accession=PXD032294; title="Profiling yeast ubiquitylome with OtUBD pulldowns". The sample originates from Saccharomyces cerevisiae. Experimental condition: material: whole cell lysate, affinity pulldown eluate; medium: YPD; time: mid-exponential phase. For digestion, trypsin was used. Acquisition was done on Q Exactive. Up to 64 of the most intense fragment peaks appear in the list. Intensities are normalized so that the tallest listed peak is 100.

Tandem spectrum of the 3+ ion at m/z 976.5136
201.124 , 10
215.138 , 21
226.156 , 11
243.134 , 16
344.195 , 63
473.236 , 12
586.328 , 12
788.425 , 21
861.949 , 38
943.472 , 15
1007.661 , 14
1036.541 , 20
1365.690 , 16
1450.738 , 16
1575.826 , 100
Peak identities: 1036.54 y9, 1365.69 y12 +SEL, 1575.83 y14 +PI, 788.43 y14++, 861.95 y15++ +F, 943.47 y16++ +Y, 243.13 b2 +EI, 586.33 b5 +PVF, 215.14 a2, 201.12 internal-IS, 344.20 internal-PVF
Ranking: {"EIPVFLTEIYFPISELTTSTSQQKR": "90%"}
PTMs: none
Calculated monoisotopic mass: 2926.5328 Da
Matched intensity: 86%
Cleavages seen: 7 of 24
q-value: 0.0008
Source protein: ADP-ribosylation factor guanine nucleotide-exchange factor SEC7 (SEC7, P11075)
Taxon: Saccharomyces cerevisiae
Residues whose order the peaks leave open: E1-I2, P3-F5, L6-I9, P12-I13, S14-L16, T17-R25